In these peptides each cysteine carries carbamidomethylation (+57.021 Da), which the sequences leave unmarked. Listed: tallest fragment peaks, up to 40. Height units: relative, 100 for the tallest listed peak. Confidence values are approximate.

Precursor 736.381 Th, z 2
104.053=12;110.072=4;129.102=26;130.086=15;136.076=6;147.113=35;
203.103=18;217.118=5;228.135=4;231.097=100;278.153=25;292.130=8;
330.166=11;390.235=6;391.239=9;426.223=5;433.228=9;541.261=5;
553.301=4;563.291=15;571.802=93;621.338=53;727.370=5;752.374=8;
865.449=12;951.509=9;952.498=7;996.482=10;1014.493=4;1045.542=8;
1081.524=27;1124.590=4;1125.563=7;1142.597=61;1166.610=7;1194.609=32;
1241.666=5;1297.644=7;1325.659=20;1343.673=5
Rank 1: TEVPGPRSQELMK
Assignment confidence: very high
Other possibilities: none
PTMs: none | Molecular formula: C62H106N18O21S | Intensity explained: 82% | Bonds covered: 6 of 12 | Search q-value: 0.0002 | Protein: 4-aminobutyrate aminotransferase, mitochondrial (ABAT, P80404) | Position in protein: 48-60
Peak assignments: 104.053: imm(M), 129.102: y1-H2O, 130.086: y1-NH3, 147.113: y1, 203.103: a2, 231.097: b2, 278.153: y2, 330.166: b3, 391.239: y3, 541.261: b10++, 571.802: y10++, 621.338: y11++, 727.370: precursor-H2O++, 1045.542: y9, 1081.524: b10, 1124.590: y10-H2O, 1125.563: y10-NH3, 1142.597: y10, 1166.610: a11, 1194.609: b11, 1241.666: y11, 1325.659: b12

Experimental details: Source species: Homo sapiens. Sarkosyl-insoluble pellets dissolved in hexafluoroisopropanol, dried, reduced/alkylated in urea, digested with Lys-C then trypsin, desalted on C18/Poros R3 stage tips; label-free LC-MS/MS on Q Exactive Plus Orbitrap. Conditions of this sample: material: brain; extract: sarkosyl-insoluble fraction; method: label-free LC-MS/MS, Q Exactive Plus. Proteolysis: trypsin. Tandem mass spectra were obtained by HCD.